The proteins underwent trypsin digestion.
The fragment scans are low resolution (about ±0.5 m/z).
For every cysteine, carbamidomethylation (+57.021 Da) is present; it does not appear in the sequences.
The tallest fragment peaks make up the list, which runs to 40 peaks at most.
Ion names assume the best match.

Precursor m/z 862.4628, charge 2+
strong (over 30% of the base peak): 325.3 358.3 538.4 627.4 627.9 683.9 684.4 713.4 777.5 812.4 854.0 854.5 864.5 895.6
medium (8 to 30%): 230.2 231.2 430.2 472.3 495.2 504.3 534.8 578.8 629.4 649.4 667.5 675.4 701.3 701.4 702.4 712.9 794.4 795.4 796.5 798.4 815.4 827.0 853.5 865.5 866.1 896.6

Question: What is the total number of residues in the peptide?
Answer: It contains 16 residues.

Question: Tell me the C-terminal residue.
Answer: N, asparagine.

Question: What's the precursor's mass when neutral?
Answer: Mass (neutral) 1722.911 Da, computed as (m/z − 1.00728) × 2.

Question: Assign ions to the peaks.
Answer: 230.2 -> y2, 358.3 -> y3, 798.4 -> y7, 895.6 -> y8, 712.9 -> y13^2, 777.5 -> y14^2, 827.0 -> y15^2, 701.4 -> b7, 627.4 -> b12^2, 683.9 -> b13^2, 472.3 -> a5, 853.5 -> p-H2O^2, 896.6 -> y8 M+1

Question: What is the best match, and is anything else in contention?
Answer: AVEEANSKPVEVIKPN
Conf.: 0.99

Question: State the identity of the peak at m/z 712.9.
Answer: At m/z 712.9: y13^2, corresponding to the last 13 residues (EANSKPVEVIKPN), charge 2+.

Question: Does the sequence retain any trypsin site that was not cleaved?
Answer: Zero missed sites.

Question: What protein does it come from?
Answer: Endoplasmic reticulum transmembrane helix translocase (SPF1, P39986), residues 909 to 924.